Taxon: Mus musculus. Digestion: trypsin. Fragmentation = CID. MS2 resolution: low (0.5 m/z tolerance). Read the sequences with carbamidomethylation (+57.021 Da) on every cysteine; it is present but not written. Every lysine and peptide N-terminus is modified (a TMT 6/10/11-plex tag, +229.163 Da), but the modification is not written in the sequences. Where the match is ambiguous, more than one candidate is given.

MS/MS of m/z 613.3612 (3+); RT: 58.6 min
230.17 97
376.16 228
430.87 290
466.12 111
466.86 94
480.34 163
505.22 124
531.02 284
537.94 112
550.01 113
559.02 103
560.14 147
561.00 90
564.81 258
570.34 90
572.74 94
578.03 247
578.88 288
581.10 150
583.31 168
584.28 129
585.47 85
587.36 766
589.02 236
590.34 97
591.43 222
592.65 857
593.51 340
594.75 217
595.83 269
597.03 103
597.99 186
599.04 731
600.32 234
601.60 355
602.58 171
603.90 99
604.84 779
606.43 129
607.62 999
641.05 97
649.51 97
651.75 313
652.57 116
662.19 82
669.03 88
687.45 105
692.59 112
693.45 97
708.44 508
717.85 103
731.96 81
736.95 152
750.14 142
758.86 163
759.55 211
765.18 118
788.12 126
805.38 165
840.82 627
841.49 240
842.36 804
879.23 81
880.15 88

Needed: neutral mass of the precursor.
Take the m/z, subtract 1.00728, multiply what remains by 3, and you get 1837.062 Da.

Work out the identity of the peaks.
| m/z | ion |
|---|---|
| 587.36 | b1 +K |
| 430.87 | b3 2+ +WS |
| 480.34 | b4 2+ +V |
| 531.02 | b5 2+ +T |
| 651.75 | b7 2+ +QN |
| 708.44 | b8 2+ +L |
| 758.86 | b9 2+ +T |
| 607.62 | precursor-H2O 3+ |

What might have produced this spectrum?
1) KWSVTQNLTFR (confidence 0.99)

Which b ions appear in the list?
b1, b3, b4, b5, b7, b8 and b9.